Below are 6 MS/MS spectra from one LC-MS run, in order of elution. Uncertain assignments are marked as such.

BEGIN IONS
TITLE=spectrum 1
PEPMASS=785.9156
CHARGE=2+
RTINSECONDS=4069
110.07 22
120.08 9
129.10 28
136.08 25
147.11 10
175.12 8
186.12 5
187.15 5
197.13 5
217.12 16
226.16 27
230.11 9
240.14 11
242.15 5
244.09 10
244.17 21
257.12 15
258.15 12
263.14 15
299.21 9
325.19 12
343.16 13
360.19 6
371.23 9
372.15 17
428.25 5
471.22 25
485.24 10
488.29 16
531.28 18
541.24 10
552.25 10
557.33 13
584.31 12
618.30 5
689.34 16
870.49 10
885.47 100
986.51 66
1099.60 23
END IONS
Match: VDQQITPVASPVC[Carbamidomethyl]R with an M+1 precursor 99%
Bonds covered: 8 of 13 | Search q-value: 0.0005
Fragment ions: y1 (175.12), int PV (197.13), int VAS-H2O (240.14), int QI (242.15), int DQ (244.09), int QQ (257.12), int VAS (258.15), b3 (343.16), int DQQ (372.15), b4 (471.22), y9-NH3 2+ (485.24), y4 (531.28), b5 (584.31), y5 (618.30), y6 (689.34), y8 (885.47), y9 (986.51), y10 (1099.60)

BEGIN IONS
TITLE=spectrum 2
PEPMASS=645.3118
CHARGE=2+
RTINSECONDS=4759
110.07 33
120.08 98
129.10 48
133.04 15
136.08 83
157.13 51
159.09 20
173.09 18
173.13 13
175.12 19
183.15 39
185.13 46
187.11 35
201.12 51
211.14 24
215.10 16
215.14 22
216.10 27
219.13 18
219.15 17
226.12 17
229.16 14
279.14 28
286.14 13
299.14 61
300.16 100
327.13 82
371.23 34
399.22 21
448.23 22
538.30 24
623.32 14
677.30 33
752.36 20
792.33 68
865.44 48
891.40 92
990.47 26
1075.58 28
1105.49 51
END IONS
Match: LADVVDNDSWR 99%
Bonds covered: 7 of 10 | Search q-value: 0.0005
Fragment ions: a2 (157.13), imm(W) (159.09), y1 (175.12), b2 (185.13), int ADV (286.14), b3 (300.16), a4 (371.23), b4 (399.22), y3 (448.23), y5 (677.30), y6 (792.33), y7 (891.40), y8 (990.47), y9 (1105.49)

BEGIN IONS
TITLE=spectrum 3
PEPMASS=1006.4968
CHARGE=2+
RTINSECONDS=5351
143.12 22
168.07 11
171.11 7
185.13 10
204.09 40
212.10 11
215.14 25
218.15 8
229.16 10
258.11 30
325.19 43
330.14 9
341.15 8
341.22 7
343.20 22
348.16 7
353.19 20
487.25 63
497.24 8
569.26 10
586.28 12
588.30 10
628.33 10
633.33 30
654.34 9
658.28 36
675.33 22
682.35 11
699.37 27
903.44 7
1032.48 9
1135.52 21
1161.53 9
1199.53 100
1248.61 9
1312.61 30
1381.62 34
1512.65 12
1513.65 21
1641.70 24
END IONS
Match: ALASENIIPSDDQM[Oxidation]YTVK with an M+1 precursor 85% / ALASENIIP[Oxidation]SDDQMYTVK with an M+1 precursor 5%
The doubt is over which residue is modified.
Bonds covered: 5 of 17 | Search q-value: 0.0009
Fragment ions for the leading candidate: b2 (185.13), y2-NH3 (229.16), b4-H2O (325.19), int NII (341.22), b4 (343.20), b6-NH3 (569.26), b6 (586.28), b7-NH3 (682.35), b7 (699.37), y10-CH4SO (1135.52), y10 (1199.53), y11-CH4SO (1248.61), y11 (1312.61)

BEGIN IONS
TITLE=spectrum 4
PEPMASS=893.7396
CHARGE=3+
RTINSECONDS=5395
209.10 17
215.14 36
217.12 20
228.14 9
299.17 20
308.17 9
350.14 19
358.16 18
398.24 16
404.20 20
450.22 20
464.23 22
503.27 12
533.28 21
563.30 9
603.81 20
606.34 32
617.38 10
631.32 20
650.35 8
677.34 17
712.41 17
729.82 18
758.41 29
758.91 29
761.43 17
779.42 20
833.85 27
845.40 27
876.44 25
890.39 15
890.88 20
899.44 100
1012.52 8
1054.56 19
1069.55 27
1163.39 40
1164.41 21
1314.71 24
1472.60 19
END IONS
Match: FC[Carbamidomethyl]ENHC[Carbamidomethyl]AEDPLVHGLPPGDNPFR with an M+1 precursor 90%
Bonds covered: 6 of 22 | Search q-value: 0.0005
Fragment ions: int HGL (308.17), y8 2+ (450.22), y4 (533.28), y11 2+ (603.81), int PLVHGL (617.38), y14 2+ (758.41), y14 2+ 13C (758.91), b14 2+ (833.85), b15 2+ (890.39), b15 2+ 13C (890.88), y8 (899.44), y9 (1012.52), y10 (1069.55), b9 (1163.39), b12 (1472.60)

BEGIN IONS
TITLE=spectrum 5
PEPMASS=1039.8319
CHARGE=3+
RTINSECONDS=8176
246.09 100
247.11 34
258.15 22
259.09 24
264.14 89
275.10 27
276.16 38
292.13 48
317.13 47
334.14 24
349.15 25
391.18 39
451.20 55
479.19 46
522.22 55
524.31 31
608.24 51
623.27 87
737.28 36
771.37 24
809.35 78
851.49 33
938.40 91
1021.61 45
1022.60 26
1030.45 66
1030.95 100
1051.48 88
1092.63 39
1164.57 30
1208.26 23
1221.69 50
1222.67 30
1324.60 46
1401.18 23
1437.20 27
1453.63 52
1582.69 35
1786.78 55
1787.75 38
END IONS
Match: MNAGFDNEC[Carbamidomethyl]GSADIKDAVEAGILDVYLTK with an M+1 precursor 85% / MNAGFDN[Deamidated]EC[Carbamidomethyl]GSADIKDAVEAGILDVYLTK 5%
Either deamidation, or the instrument picked a heavier isotope.
Bonds covered: 7 of 28 | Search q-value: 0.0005
Fragment ions for the leading candidate: b2 (246.09), b3 (317.13), y4 (524.31), y7 (851.49), y9 (1021.61), y10 (1092.63), y11 (1221.69)

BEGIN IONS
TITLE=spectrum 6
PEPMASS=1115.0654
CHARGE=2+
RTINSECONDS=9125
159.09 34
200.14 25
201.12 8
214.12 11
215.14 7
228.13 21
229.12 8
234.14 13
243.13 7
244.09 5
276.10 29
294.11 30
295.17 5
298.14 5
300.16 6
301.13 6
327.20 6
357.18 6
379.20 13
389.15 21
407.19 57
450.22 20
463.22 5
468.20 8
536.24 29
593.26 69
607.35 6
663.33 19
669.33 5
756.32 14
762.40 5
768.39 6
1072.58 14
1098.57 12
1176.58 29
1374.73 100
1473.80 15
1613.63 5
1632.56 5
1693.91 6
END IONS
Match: [Carbamyl]-SYIEGYVPSQADAVVFEALK 40%
Fragment ions: int IE-CO (215.14), int IE (243.13), b2-H2O (276.10), b2 (294.11), int IEG (300.16), int ADAV (357.18), a3 (379.20), b3 (407.19), int YIEG (463.22), b4 (536.24), b5 (593.26), y5 (607.35), b6 (756.32), y13 (1374.73), y14 (1473.80)

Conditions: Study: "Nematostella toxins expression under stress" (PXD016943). Material from Nematostella vectensis was analysed. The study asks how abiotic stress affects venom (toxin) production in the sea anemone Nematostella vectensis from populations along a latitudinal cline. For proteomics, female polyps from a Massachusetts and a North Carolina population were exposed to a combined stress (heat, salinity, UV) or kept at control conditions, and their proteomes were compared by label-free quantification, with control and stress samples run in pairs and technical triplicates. Conditions of this sample: material: whole polyps (3 females pooled); strain: North Carolina population; treatment: control (20 °C, normal conditions). The protease here was trypsin. Instrument: Q Exactive (fragmentation by HCD).